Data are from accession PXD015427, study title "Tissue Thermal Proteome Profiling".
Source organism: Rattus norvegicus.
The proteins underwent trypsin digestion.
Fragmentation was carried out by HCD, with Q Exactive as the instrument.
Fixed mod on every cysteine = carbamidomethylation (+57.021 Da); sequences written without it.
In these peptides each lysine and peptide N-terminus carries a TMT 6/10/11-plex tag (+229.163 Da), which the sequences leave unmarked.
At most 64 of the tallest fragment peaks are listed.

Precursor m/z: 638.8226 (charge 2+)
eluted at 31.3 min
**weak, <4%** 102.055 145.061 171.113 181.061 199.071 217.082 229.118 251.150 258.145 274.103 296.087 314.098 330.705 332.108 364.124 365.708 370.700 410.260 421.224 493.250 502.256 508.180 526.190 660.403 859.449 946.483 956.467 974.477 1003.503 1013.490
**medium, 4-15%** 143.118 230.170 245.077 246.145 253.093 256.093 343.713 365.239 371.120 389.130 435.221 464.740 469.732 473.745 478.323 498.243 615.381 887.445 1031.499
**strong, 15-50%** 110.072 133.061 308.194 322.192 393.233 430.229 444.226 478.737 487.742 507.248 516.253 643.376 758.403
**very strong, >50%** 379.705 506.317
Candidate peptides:
- YLHDESGLN (secure)
Mods: only the fixed ones | Elemental formula: C53[13C]4H86N13[15N]O19 | Precursor mass error: +0.6 ppm | Backbone bonds with an ion: 8 of 8 | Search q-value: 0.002 | Precursor neutral mass: 1275.631 Da | Order not shown by the fragments: none
Annotation:
- 102.055: immonium E
- 110.072: immonium H
- 133.061: y1+
- 143.118: internal-GL-CO
- 145.061: internal-SG
- 171.113: internal-GL
- 199.071: internal-ES-H2O
- 217.082: internal-ES
- 229.118: y2-NH3+
- 230.170: whole tag
- 245.077: internal-DE
- 246.145: y2+
- 251.150: internal-LH
- 253.093: internal-HD
- 256.093: internal-ESG-H2O
- 258.145: internal-SGL
- 274.103: internal-ESG
- 314.098: internal-DES-H2O
- 332.108: internal-DES
- 365.239: a1+
- 370.700: b4-H2O++
- 379.705: b4++
- 389.130: internal-DESG
- 393.233: b1+
- 435.221: b5-H2O++
- 444.226: b5++
- 478.323: a2+
- 478.737: b6-H2O++
- 487.742: b6++
- 506.317: b2+
- 507.248: b7-H2O++
- 516.253: b7++
- 615.381: a3+
- 643.376: b3+
- 758.403: b4+
- 859.449: a5+
- 887.445: b5+
- 946.483: a6+
- 956.467: b6-H2O+
- 974.477: b6+
- 1003.503: a7+
- 1013.490: b7-H2O+
- 1031.499: b7+